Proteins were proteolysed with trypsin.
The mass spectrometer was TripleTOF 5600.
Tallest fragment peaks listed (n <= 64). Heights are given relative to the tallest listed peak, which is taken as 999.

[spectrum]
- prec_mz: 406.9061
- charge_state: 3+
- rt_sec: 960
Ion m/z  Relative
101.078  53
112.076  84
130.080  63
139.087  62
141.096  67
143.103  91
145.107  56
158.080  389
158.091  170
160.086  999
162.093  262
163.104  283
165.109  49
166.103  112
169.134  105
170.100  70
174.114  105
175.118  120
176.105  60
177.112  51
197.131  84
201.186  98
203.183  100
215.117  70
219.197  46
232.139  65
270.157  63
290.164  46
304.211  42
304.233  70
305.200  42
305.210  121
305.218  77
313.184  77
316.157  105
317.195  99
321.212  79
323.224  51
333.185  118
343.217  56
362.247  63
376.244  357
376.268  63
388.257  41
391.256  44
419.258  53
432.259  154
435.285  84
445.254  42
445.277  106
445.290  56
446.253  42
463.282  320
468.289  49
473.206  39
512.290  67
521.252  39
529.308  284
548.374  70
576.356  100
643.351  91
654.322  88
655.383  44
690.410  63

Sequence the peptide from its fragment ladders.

The precursor m/z of 406.9061 at charge 3+ translates to a neutral mass of 1217.696 Da.

We read the y series from the C-terminus, starting from water plus a proton (19.018):
y1 175.118: +156.100 = R
y2 232.139: +57.021 = G
y3 333.185: +101.046 = T
y4 432.259: +99.074 = V
y5 529.308: +97.049 = P
y6 643.351: +114.043 = N
Subtract the last y ion from the whole peptide (MH+): 575.35 = tentatively D + R, after taking off the terminal +304.21, order unknown

b series read N-terminus first; origin at a proton (1.007):
b1 376.244: +375.237 = A with the terminal +304.21
b2 463.282: +87.038 = S
b3 576.356: +113.074 = L/I
b4 690.410: +114.054 = N

(+304.21)-ASINPVTGR matches; calculated mass 1217.703 Da. The masses do not tell L from I, so that choice is not read from the ladders.

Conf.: confident, 99%
Annotation:
* 158.091 = y1-NH3
* 175.118 = y1
* 215.117 = y2-NH3
* 232.139 = y2
* 305.210 = intact tag
* 316.157 = y3-NH3
* 333.185 = y3
* 376.244 = b1
* 432.259 = y4
* 435.285 = a2
* 445.277 = b2-H2O
* 463.282 = b2
* 512.290 = y5-NH3
* 529.308 = y5
* 548.374 = a3
* 576.356 = b3
* 643.351 = y6
* 690.410 = b4